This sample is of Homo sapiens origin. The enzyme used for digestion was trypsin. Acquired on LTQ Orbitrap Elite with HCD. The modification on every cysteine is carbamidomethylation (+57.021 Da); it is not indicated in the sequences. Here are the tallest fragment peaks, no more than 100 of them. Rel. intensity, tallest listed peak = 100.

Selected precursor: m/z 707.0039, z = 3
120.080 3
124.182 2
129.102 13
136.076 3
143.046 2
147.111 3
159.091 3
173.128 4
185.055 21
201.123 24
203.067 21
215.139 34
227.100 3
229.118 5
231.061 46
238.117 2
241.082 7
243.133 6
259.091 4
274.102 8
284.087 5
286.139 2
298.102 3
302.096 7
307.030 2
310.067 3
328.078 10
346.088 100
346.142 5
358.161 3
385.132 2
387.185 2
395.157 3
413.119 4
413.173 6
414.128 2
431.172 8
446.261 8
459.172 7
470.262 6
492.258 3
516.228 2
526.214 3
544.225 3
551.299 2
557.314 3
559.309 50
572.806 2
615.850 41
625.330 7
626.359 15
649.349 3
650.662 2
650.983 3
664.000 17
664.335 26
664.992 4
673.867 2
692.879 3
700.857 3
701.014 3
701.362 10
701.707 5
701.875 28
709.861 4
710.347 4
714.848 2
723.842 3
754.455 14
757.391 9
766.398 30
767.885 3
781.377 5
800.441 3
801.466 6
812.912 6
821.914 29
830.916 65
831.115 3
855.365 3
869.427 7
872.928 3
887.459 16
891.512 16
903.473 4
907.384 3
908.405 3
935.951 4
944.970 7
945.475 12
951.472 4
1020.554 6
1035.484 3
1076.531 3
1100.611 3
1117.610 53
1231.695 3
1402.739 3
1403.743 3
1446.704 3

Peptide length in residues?
Length: 19 residues.

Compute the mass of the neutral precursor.
The value is 2117.990 Da, the product of (m/z − 1.00728) and 3.

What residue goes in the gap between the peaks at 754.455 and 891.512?
Between the peaks lies a gap of 137.057, matching histidine (H), for which the residue mass is 137.059.

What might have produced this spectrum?
DDDIEEGDLPEHKRPSAPV (prob. 0.99)

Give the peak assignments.
* 201.123 = int. DI-CO
* 203.067 = a2
* 215.139 = y2
* 229.118 = int. DI
* 231.061 = b2
* 241.082 = int. EE-H2O
* 243.133 = int. IE
* 259.091 = int. EE
* 284.087 = int. EGD-H2O
* 286.139 = int. GDL
* 302.096 = int. EGD
* 328.078 = b3-H2O
* 346.088 = b3
* 358.161 = int. DIE
* 446.261 = y8^2+
* 459.172 = b4
* 470.262 = y5
* 492.258 = int. PEHK
* 559.309 = y10^2+
* 615.850 = y11^2+
* 626.359 = y6
* 701.875 = y13^2+
* 754.455 = y7
* 757.391 = y14-H2O^2+
* 766.398 = y14^2+
* 821.914 = y15-H2O^2+
* 830.916 = y15^2+
* 887.459 = y16^2+
* 891.512 = y8
* 908.405 = b16-H2O^2+
* 944.970 = y17^2+
* 945.475 = y17^2+ isotope
* 1020.554 = y9
* 1117.610 = y10
* 1402.739 = y13
* 1403.743 = y13 isotope

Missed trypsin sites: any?
Uncut after K13; total 1.